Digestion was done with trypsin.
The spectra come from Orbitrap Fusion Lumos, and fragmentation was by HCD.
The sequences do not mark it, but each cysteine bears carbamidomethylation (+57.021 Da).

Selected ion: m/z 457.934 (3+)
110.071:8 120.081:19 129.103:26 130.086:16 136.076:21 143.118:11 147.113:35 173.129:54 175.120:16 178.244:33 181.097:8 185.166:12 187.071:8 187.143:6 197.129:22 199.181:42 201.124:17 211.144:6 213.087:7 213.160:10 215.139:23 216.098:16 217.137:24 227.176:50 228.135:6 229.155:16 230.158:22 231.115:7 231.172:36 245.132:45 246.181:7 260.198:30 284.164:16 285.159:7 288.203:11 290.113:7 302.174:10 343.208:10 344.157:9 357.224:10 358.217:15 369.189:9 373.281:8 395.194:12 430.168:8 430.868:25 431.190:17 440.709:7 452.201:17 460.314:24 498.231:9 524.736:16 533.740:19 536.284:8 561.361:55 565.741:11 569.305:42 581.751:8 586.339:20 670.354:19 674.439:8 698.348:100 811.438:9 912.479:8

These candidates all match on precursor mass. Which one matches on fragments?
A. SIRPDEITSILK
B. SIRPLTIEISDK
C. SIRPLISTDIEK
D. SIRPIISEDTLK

Option A. Series b and y, matched ions: 15 for A, 4 for B, 4 for C and 5 for D.

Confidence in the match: 99%
Annotated peaks: b6 = 698.348; y5 = 561.361; a2 = 173.129; b5 = 569.305; y1 = 147.113; y2 = 260.198; y1-H2O = 129.103; y4 = 460.314; y10^2 = 586.339; a6 = 670.354; b2 = 201.124; y1-NH3 = 130.086; internal ITS = 302.174; b3 = 357.224; internal RPD = 369.189; internal RPDE = 498.231; b7 = 811.438; y3 = 373.281; b8 = 912.479; y6 = 674.439; b5^2 = 285.159; y3^2 = 187.143